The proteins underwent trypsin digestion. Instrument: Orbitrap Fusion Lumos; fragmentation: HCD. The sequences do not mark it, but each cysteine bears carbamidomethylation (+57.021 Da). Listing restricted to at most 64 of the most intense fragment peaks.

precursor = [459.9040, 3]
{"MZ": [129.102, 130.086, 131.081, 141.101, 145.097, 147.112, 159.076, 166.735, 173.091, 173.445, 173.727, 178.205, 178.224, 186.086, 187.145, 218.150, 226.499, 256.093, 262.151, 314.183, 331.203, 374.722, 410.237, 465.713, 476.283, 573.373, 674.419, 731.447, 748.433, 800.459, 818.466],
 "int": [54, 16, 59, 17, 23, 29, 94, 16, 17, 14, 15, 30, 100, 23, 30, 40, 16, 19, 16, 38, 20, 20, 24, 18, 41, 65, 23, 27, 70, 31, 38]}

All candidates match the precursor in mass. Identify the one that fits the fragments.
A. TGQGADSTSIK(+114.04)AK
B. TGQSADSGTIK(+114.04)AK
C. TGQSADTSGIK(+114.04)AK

It's B: TGQSADSGTIK(+114.04)AK. Matches among the b and y ions: 4 for A, 7 for B and 5 for C.

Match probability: 0.99
Peak labels: 129.102 (y1-H2O); 130.086 (y1-NH3); 131.081 (a2); 147.112 (y1); 159.076 (b2); 186.086 (int(GQ)); 218.150 (y2); 314.183 (int(K(+114.04)A)); 573.373 (y4); 674.419 (y5); 731.447 (y6); 800.459 (y7-H2O); 818.466 (y7)